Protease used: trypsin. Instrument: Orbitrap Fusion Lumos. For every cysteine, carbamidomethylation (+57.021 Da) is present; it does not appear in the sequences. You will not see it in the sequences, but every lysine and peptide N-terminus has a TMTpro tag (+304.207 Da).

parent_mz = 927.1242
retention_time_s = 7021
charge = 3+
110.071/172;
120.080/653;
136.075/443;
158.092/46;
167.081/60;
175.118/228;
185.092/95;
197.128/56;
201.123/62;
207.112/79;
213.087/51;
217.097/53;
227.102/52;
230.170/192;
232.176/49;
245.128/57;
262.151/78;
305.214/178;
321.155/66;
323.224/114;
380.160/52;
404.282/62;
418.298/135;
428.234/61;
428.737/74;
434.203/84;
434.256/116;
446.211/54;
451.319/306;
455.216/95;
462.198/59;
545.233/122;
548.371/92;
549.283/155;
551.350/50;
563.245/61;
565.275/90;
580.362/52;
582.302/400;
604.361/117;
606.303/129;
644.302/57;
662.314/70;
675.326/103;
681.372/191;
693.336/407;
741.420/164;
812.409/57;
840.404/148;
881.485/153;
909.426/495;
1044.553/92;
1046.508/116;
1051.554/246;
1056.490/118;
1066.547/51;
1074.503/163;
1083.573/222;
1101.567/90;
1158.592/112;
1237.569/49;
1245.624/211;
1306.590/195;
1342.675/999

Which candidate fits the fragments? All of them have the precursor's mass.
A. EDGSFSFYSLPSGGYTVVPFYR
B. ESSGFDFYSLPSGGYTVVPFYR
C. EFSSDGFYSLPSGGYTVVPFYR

A (EDGSFSFYSLPSGGYTVVPFYR). Number of matched b and y ions: 16 for A, 13 for B and 13 for C.

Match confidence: 99%
Ions assigned:
120.080: imm. F
136.075: imm. Y
158.092: y1-NH3
167.081: int(PS-H2O)
175.118: y1
185.092: int(PS)
197.128: int(VP)
201.123: int(SL)
245.128: int(PF)
305.214: tag ion
321.155: y2-NH3
434.256: b1
462.198: int(PSGGY)
549.283: b2
563.245: int(PSGGYT)
565.275: y4-NH3
582.302: y4
606.303: b3
675.326: b4-H2O
681.372: y5
693.336: b4
812.409: a5
840.404: b5
881.485: y7
909.426: b6-H2O
1044.553: y8
1046.508: a7
1056.490: b7-H2O
1074.503: b7
1101.567: y9
1158.592: y10
1237.569: b8
1245.624: y11
1306.590: b9-H2O
1342.675: y12